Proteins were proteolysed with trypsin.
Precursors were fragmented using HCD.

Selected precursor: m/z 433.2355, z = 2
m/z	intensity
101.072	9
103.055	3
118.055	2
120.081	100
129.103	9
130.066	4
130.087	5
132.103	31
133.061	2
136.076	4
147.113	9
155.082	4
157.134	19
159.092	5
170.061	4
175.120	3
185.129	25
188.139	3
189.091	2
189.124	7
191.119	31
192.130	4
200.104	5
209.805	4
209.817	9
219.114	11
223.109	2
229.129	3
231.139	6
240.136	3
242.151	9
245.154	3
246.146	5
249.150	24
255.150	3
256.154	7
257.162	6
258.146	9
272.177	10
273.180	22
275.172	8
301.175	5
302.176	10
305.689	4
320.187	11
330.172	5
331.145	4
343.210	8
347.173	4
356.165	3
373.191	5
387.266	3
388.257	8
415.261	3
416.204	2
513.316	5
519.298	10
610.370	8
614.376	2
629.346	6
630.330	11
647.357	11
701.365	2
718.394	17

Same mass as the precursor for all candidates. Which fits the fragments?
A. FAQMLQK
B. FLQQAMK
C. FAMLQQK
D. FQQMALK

Answer: A (FAQMLQK). b and y ions matched in the spectrum: 8 for A, 2 for B, 5 for C and 2 for D.

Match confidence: secure, 99%
Fragment matches: 120.081 imm F | 191.119 a2+ | 718.394 y6+ | 219.114 b2+ | 647.357 y5+ | 630.330 y5-NH3+ | 519.298 y4+ | 129.103 y1-H2O+ | 242.151 internal LQ | 258.146 y2-NH3+ | 147.113 y1+ | 101.072 imm Q | 275.172 y2+ | 388.257 y3+ | 257.162 y2-H2O+ | 130.087 y1-NH3+ | 200.104 internal AQ | 373.191 internal QML | 331.145 internal AQM | 347.173 b3+ | 701.365 y6-NH3+